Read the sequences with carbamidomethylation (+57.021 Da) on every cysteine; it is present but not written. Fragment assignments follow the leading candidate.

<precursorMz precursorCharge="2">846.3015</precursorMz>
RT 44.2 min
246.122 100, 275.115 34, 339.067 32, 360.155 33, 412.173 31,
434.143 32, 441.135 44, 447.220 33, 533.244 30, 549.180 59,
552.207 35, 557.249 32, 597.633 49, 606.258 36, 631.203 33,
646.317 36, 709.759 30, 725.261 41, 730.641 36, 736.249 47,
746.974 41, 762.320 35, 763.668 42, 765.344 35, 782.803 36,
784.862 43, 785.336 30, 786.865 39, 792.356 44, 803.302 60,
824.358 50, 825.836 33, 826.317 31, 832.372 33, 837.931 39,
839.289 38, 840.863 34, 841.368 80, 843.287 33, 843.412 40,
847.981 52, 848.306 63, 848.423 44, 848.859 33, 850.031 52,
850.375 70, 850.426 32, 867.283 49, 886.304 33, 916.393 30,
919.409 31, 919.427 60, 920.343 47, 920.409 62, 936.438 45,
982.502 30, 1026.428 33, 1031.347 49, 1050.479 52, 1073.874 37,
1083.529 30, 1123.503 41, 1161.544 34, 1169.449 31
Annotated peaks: 736.249 -> y5, 867.283 -> y6, 434.143 -> y6^2+, 709.759 -> y10^2+, 549.180 -> b4, 246.122 -> a2
Top candidate: CLCDLYMHPYCC 0.55
Neutral mass: 1690.588 Da

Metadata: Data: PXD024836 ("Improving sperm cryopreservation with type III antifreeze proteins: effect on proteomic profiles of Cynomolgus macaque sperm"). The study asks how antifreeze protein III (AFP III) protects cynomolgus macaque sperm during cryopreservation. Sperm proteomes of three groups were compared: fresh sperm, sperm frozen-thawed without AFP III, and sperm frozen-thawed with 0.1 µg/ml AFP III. Sample conditions: organism: Macaca fascicularis; material: sperm. Proteolysis was carried out with trypsin. The instrument in this experiment was timsTOF Pro.